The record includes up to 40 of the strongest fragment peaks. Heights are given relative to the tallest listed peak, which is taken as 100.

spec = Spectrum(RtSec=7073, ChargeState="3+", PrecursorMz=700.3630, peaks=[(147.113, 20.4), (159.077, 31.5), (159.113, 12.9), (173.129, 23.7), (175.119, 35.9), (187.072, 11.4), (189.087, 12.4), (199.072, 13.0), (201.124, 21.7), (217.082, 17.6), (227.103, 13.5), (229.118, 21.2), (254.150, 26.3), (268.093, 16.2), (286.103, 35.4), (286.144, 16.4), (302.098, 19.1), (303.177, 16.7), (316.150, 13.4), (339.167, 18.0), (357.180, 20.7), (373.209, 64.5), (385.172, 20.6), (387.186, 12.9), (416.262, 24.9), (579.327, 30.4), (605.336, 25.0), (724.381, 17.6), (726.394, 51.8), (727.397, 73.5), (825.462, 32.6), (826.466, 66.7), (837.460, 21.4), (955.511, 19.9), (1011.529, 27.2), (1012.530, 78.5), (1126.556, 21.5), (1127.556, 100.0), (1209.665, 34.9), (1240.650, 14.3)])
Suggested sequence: ESSVLGTDTPAAAYHIIPEK [60%]
Measured neutral mass: 2098.067 Da
Fragment ions: 147.113 is y1; 189.087 is a2; 199.072 is b2-H2O; 217.082 is b2; 286.103 is b3-H2O; 373.209 is y3; 385.172 is b4-H2O; 387.186 is internal LGTD; 605.336 is y11(2+); 1209.665 is y11

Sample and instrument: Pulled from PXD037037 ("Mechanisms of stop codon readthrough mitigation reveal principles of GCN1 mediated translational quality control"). The study's record names Caenorhabditis elegans and Homo sapiens. The protease used was trypsin. The instrument was Q Exactive HF, and the fragmentation method was HCD.